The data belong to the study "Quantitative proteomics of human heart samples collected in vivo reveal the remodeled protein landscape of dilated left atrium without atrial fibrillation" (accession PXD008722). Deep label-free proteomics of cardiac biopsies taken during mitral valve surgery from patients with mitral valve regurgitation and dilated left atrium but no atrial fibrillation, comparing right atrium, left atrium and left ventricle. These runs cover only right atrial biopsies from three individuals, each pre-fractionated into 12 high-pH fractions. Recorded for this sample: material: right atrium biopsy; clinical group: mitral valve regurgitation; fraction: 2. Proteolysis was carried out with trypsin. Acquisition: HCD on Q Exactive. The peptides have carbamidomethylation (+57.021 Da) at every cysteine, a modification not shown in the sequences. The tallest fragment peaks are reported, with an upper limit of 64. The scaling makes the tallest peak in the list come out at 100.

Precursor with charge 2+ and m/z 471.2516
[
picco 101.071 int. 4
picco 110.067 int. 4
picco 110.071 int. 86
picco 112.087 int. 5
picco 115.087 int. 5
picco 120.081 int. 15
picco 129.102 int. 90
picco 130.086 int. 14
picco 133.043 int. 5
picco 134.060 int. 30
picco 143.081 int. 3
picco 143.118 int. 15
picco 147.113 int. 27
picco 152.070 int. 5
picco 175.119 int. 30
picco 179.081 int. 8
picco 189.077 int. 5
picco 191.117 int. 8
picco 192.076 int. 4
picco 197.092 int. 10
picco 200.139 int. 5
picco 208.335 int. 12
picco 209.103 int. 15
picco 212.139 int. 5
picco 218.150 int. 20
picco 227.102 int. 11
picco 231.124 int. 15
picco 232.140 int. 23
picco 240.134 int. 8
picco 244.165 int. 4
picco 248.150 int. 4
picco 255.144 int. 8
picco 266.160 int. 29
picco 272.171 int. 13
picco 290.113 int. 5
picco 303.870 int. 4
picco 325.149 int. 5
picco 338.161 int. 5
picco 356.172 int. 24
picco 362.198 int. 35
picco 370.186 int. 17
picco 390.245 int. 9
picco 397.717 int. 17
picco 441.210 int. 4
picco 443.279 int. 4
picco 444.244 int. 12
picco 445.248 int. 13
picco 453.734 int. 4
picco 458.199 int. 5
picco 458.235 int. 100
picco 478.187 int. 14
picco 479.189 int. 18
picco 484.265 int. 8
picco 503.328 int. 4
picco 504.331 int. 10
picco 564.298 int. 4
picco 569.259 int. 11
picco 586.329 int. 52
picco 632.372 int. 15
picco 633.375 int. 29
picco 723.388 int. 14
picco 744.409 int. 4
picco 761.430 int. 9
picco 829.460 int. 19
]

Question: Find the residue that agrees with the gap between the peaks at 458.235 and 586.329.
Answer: A gap of 128.094 fits lysine (K), residue mass 128.095.

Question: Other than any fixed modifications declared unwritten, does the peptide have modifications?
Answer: No modification to report.

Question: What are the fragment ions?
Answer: 175.119 y1 +R, 232.140 y2 +G, 458.235 y4 +PE, 586.329 y5 +K, 723.388 y6 +H, 362.198 y6 2+, 397.717 y7 2+ +A, 356.172 b3 +FAH, 484.265 b4 +K, 441.210 y4-NH3, 338.161 b3-H2O, 564.298 b5-NH3, 191.117 a2, 209.103 internal-AH, 227.102 internal-PE, 266.160 internal-HK, 110.071 Imm-H, 112.087 Imm-R-NH3, 120.081 Imm-F

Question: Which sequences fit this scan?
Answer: FAHKPEGR
Est. probability: 99%

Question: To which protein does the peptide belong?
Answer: Phosphatidylinositol-3,5-bisphosphate 3-phosphatase MTMR2 (MTMR2, Q13614), residues 163 to 170.